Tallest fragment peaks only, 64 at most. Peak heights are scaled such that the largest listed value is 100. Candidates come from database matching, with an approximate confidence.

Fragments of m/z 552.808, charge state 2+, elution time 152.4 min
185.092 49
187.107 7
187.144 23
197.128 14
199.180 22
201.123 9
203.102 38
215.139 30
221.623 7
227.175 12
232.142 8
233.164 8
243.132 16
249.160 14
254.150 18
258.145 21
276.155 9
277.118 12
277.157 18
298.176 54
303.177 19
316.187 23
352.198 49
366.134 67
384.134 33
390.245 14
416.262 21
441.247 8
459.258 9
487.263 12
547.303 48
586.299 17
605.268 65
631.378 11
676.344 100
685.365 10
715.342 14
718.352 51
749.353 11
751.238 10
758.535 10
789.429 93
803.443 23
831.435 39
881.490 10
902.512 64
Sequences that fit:
1. TTLLEMIAGR (confident, 99%)
PTMs: none
Monoisotopic mass: 1103.6009 Da
Matched intensity: 52%
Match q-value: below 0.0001
From protein: ABC transporter, ATP-binding protein (CT1303, Q8KCV7)
Taxon: Chlorobaculum tepidum
Annotation: b2-H2O = 185.092; internal TL-CO = 187.144; internal TL-H2O = 197.128; internal LL-CO = 199.180; b2 = 203.102; internal TL = 215.139; internal LL = 227.175; y2 = 232.142; internal LE = 243.132; b3-H2O = 298.176; y3 = 303.177; b3 = 316.187; y4 = 416.262; y5 = 547.303; y6 = 676.344; y7 = 789.429; y8 = 902.512
Further peaks fit a co-eluting peptide: RFGEDLLLEAYPVH, 3+, precursor 553.62. Ions: y3 = 352.198; y5 = 586.299; b5 = 605.268; y6 = 715.342; b6 = 718.352; b7 = 831.435

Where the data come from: Taxon: Chlorobaculum tepidum TLS. Label-free proteomics of the green sulfur bacterium Chlorobaculum tepidum at different metabolic states: sulfur production (10 h), start (20 h) and end (40 h) of sulfur consumption after incubation. Whole cell lysates and purified extracellular sulfur globules were analysed. Recorded for this sample: material: whole cell lysate; time: 20 hours post incubation. Peptides were produced with trypsin as the protease. Fragmentation was done with HCD.